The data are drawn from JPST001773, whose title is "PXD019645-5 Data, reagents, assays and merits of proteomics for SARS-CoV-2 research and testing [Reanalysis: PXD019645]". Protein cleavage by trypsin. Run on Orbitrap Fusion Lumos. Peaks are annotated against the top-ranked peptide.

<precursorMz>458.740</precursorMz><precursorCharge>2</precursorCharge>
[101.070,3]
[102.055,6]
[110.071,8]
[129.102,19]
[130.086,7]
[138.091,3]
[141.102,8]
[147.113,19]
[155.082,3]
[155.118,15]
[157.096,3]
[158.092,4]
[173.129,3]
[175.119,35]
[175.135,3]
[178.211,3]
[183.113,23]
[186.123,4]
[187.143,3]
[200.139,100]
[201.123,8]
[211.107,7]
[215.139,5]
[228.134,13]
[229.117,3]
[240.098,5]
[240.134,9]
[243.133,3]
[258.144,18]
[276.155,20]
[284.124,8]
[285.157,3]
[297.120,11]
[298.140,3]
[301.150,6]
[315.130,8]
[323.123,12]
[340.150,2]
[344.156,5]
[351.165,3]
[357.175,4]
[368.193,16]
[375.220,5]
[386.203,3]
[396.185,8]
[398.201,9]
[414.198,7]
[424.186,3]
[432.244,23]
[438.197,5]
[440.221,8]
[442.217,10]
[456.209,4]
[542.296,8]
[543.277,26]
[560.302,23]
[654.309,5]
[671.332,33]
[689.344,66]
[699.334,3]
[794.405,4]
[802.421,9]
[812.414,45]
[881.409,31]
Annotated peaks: 147.113 [y1], 276.155 [y2], 375.220 [y3], 560.302 [y5], 689.344 [y6], 802.421 [y7], 228.134 [b2], 357.175 [b3], 129.102 [y1-H2O], 130.086 [y1-NH3], 258.144 [y2-H2O], 542.296 [y5-H2O], 543.277 [y5-NH3], 671.332 [y6-H2O], 211.107 [b2-NH3], 340.150 [b3-NH3], 200.139 [a2], 201.123 [int(VE-CO)], 215.139 [int(LE-CO)], 229.117 [int(VE)], 243.133 [int(LE)], 285.157 [int(ANV)], 297.120 [int(EAN-H2O)], 315.130 [int(EAN)], 414.198 [int(EANV)], 102.055 [imm. E]
First choice: NLEANVEK - firm
Modified residues: none
Elemental formula: C38H65N11O15
Monoisotopic mass: 915.4662 Da
Share of listed intensity explained: 56%
Cleavages seen: 6 of 7